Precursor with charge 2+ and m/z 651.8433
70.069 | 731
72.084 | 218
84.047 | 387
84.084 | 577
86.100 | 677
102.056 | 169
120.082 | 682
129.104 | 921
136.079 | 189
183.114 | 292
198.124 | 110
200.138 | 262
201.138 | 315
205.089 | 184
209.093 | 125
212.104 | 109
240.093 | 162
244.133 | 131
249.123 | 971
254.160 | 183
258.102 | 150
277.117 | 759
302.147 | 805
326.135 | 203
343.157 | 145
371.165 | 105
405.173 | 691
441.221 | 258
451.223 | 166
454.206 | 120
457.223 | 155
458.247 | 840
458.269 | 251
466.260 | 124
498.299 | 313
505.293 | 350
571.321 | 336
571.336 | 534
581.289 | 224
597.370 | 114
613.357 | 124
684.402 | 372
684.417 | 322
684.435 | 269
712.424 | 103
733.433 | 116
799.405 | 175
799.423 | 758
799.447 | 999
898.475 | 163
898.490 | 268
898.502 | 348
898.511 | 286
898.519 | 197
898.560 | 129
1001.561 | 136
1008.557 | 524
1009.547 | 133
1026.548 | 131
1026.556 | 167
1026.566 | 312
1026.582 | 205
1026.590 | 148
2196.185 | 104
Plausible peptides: {"FEQVDLIRPW": 0.99}
Modified residues: none
Chemical formula: C62H91N15O16
Mass error: -3.7 ppm
Bonds covered: 7 of 9
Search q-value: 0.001
Stretches of unproven order: F1-E2, P9-W10
Fragment ions:
102.06,imm(E)
120.08,imm(F)
249.12,a2
254.16,internal-RP
277.12,b2
302.15,y2
343.16,internal-QVD
405.17,b3
441.22,y3-NH3
458.25,y3
498.30,internal-DLIR
571.34,y4
684.42,y5
799.45,y6
898.51,y7
1001.56,b8
1008.56,y8-H2O
1009.55,y8-NH3
1026.57,y8

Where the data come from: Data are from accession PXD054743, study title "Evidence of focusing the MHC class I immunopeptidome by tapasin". Sample origin: Homo sapiens. Sample details: strain: LCL 721.220; material: B-lymphoblast cell line; genotype: HLA-B*44:02 with tapasin; extract: MHC class I immunoaffinity purified peptides, acid eluted; fraction: 3. Prep note: protease digestion skipped. Source instrument: TripleTOF 5600.